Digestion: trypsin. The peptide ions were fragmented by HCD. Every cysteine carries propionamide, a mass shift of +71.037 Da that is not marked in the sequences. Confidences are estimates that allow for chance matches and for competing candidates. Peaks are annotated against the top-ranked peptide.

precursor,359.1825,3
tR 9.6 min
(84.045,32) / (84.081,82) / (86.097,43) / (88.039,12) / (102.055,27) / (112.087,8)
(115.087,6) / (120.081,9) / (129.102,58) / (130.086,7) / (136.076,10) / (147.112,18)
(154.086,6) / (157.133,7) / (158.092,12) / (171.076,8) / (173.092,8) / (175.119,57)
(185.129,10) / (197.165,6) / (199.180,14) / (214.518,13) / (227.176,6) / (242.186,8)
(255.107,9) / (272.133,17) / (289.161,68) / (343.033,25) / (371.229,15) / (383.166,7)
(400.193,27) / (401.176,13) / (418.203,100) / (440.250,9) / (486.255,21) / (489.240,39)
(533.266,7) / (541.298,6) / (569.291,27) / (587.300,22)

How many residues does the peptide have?
It has 9 residues.

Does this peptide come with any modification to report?
No, nothing to report.

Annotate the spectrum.
175.119  y1
289.161  y2
418.203  y3
489.240  y4
242.186  b2
371.229  b3
486.255  b4
587.300  b5
158.092  y1-NH3
272.133  y2-NH3
400.193  y3-H2O
401.176  y3-NH3
569.291  b5-H2O
173.092  int(TA)
84.045  immonium E-H2O
84.081  immonium K-NH3
86.097  immonium L/I
88.039  immonium D
102.055  immonium E
112.087  immonium R-NH3

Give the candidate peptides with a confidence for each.
KIEDTAENR
Confidence in the match: near certain, 99%

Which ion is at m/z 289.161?
What appears at m/z 289.161 is y2, namely the last 2 residues (NR), charge 1+.

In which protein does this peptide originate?
fructose-bisphosphate aldolase (PANT1444_LOCUS10603, A0A7S0EM56, Phaeocystis antarctica), residues 63 to 71.